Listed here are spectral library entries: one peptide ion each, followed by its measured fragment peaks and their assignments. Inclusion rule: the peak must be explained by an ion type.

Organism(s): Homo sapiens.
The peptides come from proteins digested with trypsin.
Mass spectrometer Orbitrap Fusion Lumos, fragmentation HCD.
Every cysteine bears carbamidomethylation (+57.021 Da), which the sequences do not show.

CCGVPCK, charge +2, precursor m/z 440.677
129.102:14 = y1-H2O
130.086:6 = y1-NH3
133.043:21 = a1
147.113:8 = y1
293.073:4 = a2
307.143:15 = y2
317.128:4 = CGV internal
321.069:12 = b2
378.090:22 = b3
404.196:100 = y3
431.673:9 = p-H2O^2+
449.164:11 = a4
477.158:11 = b4
503.265:4 = y4
560.286:26 = y5
720.316:13 = y6
Chance of being right: 99%

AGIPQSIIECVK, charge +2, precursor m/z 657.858
129.102:10 = y1-H2O
147.112:11 = y1
198.124:4 = PQ-CO internal
226.118:33 = PQ internal
242.150:5 = b3
313.150:14 = PQS internal
396.222:5 = GIPQ internal
406.212:4 = y3
426.234:6 = IPQS internal
479.755:4 = y8-H2O^2+
528.279:4 = y9-H2O^2+
528.773:23 = y9-NH3^2+
535.256:8 = y4
537.286:100 = y9^2+
648.336:19 = y5
761.422:7 = y6
848.453:56 = y7
959.487:8 = y8-NH3
976.510:13 = y8
1073.563:46 = y9
Chance of being right: 99%

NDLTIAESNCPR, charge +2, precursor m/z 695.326
175.119:2 = y1
187.144:3 = LT-CO internal
197.128:2 = LT-H2O internal
201.123:2 = DL-CO internal
202.082:7 = a2
212.067:2 = b2-H2O
215.139:6 = LT internal
229.118:1 = DL internal
230.077:36 = b2
255.145:3 = y2-NH3
272.172:8 = y2
312.155:4 = DLT-H2O internal
315.166:4 = a3
325.151:4 = b3-H2O
326.135:4 = b3-NH3
330.166:2 = DLT internal
343.161:29 = b3
415.175:2 = y3-NH3
426.198:34 = b4-H2O
427.178:2 = b4-NH3
432.202:5 = y3
444.209:16 = b4
539.282:7 = b5-H2O
546.245:5 = y4
616.250:1 = y5-NH3
633.277:27 = y5
686.321:1 = p-H2O^2+
744.310:2 = y6-H2O
745.300:1 = y6-NH3
762.319:37 = y6
815.346:3 = y7-H2O
816.333:3 = y7-NH3
833.357:100 = y7
928.430:2 = y8-H2O
929.420:2 = y8-NH3
946.440:58 = y8
1029.477:3 = y9-H2O
1047.487:63 = y9
1160.570:9 = y10
Chance of being right: 99%

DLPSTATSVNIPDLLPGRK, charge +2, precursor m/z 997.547
201.123:17 = a2
228.134:16 = NI internal
268.129:31 = PST-H2O internal
286.140:9 = PST internal
357.177:9 = PSTA internal
440.214:10 = NIPD internal
457.288:60 = y4
570.374:9 = y5
683.456:30 = y6
854.428:9 = b9-H2O
874.986:14 = y17-NH3^2+
883.492:60 = y17^2+
895.536:100 = y8
940.040:8 = y18^2+
968.466:8 = b10-H2O
986.478:11 = b10
1008.616:17 = y9
1099.560:19 = b11
1122.664:45 = y10
1221.732:24 = y11
1308.764:38 = y12
1409.812:46 = y13
1480.843:20 = y14
1668.929:12 = y16
Chance of being right: 99%

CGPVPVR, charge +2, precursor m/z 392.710
112.087:6 = immonium R-NH3
133.043:30 = a1
158.092:11 = y1-NH3
175.119:55 = y1
190.064:18 = a2
218.059:17 = b2
284.184:9 = y5^2+
315.112:14 = b3
354.214:22 = y3-NH3
371.240:100 = y3
383.705:6 = p-H2O^2+
470.308:14 = y4
567.361:81 = y5
624.382:42 = y6
Chance of being right: 98%